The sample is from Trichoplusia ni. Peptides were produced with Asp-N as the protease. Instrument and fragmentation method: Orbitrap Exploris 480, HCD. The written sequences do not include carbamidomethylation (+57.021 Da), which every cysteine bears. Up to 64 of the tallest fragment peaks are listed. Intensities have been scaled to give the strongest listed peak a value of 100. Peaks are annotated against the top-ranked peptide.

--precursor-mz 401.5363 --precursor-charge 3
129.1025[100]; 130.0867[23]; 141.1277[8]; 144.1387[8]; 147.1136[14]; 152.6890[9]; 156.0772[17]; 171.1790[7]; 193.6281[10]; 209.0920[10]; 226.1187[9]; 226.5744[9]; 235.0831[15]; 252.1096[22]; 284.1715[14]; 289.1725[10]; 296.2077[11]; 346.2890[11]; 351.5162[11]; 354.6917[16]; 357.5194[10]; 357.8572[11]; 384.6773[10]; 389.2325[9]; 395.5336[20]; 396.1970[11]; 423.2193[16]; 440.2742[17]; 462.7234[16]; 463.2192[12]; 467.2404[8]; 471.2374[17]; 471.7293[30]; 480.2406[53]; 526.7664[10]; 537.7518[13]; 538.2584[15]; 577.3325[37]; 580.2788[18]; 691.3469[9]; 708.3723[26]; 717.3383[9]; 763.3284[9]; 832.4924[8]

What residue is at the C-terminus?
Lysine, written K.

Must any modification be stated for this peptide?
The answer is no.

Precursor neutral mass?
Take the m/z, subtract 1.00728, multiply what remains by 3, and you get 1201.587 Da.

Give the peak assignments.
147.1136 (y1 +K), 284.1715 (y2 +H), 440.2742 (y3 +R), 577.3325 (y4 +H), 289.1725 (y4^2), 708.3723 (y5 +M), 354.6917 (y5^2), 423.2193 (y6^2 +H), 480.2406 (y7^2 +N), 763.3284 (b6), 129.1025 (y1-H2O), 130.0867 (y1-NH3), 691.3469 (y5-NH3), 471.7293 (y7-NH3^2), 226.1187 (b2-H2O), 395.5336 (parent-H2O^3), 252.1096 (int(NH))

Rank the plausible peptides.
DKNHMHRHK 0.98

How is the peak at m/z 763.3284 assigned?
The signal at m/z 763.3284 corresponds to b6, namely the first 6 residues (DKNHMH), charge 1+.

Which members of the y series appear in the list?
y1, y2, y3, y4, y5, y6 and y7.

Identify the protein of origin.
Uncharacterized protein LOC113496134 (LOC113496134, A0A7E5VRY9), residues 959 to 967.

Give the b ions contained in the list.
b6.